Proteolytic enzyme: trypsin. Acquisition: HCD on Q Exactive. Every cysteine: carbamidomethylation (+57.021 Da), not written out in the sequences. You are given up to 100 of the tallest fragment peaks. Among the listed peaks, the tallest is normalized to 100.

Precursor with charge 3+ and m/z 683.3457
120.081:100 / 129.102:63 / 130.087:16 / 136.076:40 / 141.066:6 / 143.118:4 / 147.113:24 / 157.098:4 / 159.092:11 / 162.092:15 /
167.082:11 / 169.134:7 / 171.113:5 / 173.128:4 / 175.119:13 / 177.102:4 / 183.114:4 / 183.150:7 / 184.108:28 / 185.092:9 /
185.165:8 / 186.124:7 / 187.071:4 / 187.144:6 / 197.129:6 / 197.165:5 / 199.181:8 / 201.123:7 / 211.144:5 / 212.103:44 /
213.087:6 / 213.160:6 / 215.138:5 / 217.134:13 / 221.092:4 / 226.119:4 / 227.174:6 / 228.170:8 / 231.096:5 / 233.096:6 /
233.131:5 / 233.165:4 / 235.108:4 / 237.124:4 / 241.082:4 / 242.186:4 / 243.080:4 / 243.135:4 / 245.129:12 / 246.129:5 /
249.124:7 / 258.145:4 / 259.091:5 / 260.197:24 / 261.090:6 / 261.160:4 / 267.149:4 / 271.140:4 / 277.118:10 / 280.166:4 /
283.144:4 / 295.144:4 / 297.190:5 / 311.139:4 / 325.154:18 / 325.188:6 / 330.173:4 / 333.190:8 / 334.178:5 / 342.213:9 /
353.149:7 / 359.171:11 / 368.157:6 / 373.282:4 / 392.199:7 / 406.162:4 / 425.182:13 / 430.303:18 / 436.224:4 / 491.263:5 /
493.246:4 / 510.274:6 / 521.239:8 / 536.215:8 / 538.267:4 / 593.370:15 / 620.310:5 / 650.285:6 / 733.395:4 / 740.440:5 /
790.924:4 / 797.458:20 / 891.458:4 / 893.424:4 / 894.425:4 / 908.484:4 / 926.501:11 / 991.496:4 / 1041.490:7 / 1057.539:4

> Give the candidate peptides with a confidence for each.
VKNPFFEEMEGFYGILK
Match probability: 99%

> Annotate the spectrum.
immonium F (120.08), y1-18 (129.10), immonium Y (136.08), y1 (147.11), y2 (260.20), y7 (797.46), y4 (430.30), y1-17 (130.09), y5 (593.37), GFYG internal (425.18), y8 (926.50), NPF internal (359.17), b3 (342.21), b2 (228.17), PFFE internal (521.24), PFF internal (392.20), PFFEE internal (650.29), y3^2 (187.14), b3-17 (325.19), y5^2 (297.19), YGI internal (334.18), y6 (740.44), b2-17 (211.14), FEE internal (406.16), y9 (1057.54), y3 (373.28), y2-18 (242.19), y8-18 (908.48), b8 (991.50)

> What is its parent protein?
Glycerate kinase (glxK, Q73R83), residues 66 to 82.

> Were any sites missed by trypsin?
Yes; the enzyme missed 1, after K2.

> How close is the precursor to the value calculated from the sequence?
Calculation gives m/z 683.3448, hence an error of +1.4 ppm.